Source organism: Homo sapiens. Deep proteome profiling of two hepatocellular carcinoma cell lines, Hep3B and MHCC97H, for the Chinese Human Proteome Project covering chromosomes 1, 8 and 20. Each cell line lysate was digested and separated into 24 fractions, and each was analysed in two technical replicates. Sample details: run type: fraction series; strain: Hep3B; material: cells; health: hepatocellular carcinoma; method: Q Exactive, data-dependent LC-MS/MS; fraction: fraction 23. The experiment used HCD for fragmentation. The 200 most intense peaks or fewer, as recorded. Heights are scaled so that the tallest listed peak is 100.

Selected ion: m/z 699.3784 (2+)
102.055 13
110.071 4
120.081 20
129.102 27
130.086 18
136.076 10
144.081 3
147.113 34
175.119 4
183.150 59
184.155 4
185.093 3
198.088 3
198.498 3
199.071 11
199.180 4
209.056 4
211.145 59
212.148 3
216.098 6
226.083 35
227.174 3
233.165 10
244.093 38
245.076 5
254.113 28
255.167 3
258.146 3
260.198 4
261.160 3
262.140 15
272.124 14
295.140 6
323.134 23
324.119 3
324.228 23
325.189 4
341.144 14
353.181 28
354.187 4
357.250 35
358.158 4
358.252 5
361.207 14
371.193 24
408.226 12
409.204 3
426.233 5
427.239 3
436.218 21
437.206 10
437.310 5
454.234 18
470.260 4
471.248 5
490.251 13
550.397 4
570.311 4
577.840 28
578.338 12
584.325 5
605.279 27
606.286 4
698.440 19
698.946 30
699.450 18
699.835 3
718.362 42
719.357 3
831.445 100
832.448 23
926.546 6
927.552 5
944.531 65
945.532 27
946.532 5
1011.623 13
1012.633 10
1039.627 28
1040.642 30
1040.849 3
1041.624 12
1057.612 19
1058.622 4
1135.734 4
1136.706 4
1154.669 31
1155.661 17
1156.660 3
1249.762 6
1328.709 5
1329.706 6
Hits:
1. ENPLILIDEVDK | near certain
Modified residues: none
Precursor error: -1.9 ppm
Protein: Lon protease homolog, mitochondrial (LONP1, P36776)
Observed mass: 1396.742 Da
Ions assigned:
831.445	y(7)
944.531	y(8)
211.145	internal PL
183.150	internal PL-CO
718.362	y(6)
244.093	b(2)
226.083	b(2)-H2O
147.113	y(1)
1154.669	y(10)
577.840	y(10)^2
945.532	y(8)+i
129.102	y(1)-H2O
605.279	y(5)
324.228	internal PLI
323.134	b(3)-H2O
832.448	y(7)+i
436.218	b(4)-H2O
1057.612	y(9)
130.086	y(1)-NH3
454.234	b(4)
262.140	y(2)
361.207	y(3)
341.144	b(3)
102.055	a(1)
490.251	y(4)
578.338	y(10)^2+i
437.206	b(4)-NH3
216.098	a(2)
471.248	internal LIDE
426.233	a(4)
946.532	y(8)+2i
245.076	internal DE
437.310	internal PLIL
325.189	internal NPL
606.286	y(5)+i
1058.622	y(9)+i
358.158	internal IDE
199.180	internal LI-CO
550.397	internal PLILI
184.155	internal PL-CO+i
212.148	internal PL+i
324.119	b(3)-NH3
227.174	internal LI